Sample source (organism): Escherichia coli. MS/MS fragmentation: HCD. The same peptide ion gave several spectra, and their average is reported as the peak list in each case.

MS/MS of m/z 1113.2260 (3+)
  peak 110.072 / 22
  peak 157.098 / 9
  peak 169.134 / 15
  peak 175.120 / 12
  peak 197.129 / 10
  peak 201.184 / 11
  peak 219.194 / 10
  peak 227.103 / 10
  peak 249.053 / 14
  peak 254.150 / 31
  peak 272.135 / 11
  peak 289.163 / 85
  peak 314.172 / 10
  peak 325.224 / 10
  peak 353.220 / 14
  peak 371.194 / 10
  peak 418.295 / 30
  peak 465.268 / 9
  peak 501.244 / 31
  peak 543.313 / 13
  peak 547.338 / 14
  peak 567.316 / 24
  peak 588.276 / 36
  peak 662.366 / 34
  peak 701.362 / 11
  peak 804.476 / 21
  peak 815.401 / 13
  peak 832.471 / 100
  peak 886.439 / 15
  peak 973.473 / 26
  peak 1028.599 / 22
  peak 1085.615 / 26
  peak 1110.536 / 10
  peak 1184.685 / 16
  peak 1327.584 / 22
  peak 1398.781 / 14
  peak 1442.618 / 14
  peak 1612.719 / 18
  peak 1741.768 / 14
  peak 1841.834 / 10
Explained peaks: Imm-H at 110.07 | internal VG at 157.10 | internal PV-28 at 169.13 | y1 at 175.12 | internal PV at 197.13 | internal PVG at 254.15 | y2-17 at 272.14 | y2 at 289.16 | internal VVD at 314.17 | internal PVGV at 353.22 | internal GVVD at 371.19 | b1 at 418.30 | y4 at 501.24 | b2 at 547.34 | internal PVGVVD at 567.32 | y5 at 588.28 | b3 at 662.37 | y6 at 701.36 | a5 at 804.48 | y7 at 815.40 | b5 at 832.47 | y8 at 886.44 | y9 at 973.47 | b7 at 1028.60 | b8 at 1085.62 | y10 at 1110.54 | b9 at 1184.69 | y12 at 1327.58 | b11 at 1398.78 | y13 at 1442.62 | y15 at 1612.72 | y16 at 1741.77
Peptide call: [iTRAQ8plex]-LEDGLPVGVVDVVEGLDGC[Carbamidomethyl]HSANISPDNR 99%
Modified residues: an iTRAQ 8-plex tag on the N-terminus and carbamidomethylation on C19
Calculated mass: 3336.6563 Da
Matched intensity: 89%
Backbone bonds with an ion: 21 of 28
Species: Escherichia coli
Residues whose order the peaks leave open: G4-L5, P6-V7, V10-D11, G15-L16, G18-C19, P26-D27